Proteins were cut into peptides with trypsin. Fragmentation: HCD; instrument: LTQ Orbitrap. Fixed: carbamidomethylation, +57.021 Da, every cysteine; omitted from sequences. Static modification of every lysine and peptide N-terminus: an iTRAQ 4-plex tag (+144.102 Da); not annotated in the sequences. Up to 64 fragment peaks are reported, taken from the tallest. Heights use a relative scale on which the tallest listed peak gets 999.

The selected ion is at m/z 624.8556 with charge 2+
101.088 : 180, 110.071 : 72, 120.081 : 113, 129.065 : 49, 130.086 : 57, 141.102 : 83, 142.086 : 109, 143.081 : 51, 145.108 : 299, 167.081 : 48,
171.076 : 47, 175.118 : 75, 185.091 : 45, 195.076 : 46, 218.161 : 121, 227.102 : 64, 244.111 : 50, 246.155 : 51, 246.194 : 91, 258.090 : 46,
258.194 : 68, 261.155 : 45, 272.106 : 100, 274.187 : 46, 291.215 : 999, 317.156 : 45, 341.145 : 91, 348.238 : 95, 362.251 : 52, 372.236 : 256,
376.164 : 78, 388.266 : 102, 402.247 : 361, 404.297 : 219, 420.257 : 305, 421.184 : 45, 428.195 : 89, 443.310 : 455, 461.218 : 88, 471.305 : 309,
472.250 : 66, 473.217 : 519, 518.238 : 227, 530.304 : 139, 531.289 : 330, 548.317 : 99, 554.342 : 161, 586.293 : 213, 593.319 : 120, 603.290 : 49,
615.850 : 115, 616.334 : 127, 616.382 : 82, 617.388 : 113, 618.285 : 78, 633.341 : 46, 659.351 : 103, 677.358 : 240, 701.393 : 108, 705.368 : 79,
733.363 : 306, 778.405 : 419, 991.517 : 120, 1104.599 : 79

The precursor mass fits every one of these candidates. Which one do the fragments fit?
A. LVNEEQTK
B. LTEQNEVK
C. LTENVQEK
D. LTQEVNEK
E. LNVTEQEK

E fits best.

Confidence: 99%
Labelled peaks:
  145.108 tag ion
  258.194 b1
  274.187 y1-NH3
  291.215 y1
  372.236 b2
  402.247 y2-H2O
  420.257 y2
  443.310 a3
  471.305 b3
  530.304 y3-H2O
  531.289 y3-NH3
  548.317 y3
  554.342 b4-H2O
  615.850 p-H2O(2+)
  659.351 y4-H2O
  677.358 y4
  701.393 b5
  778.405 y5
  991.517 y7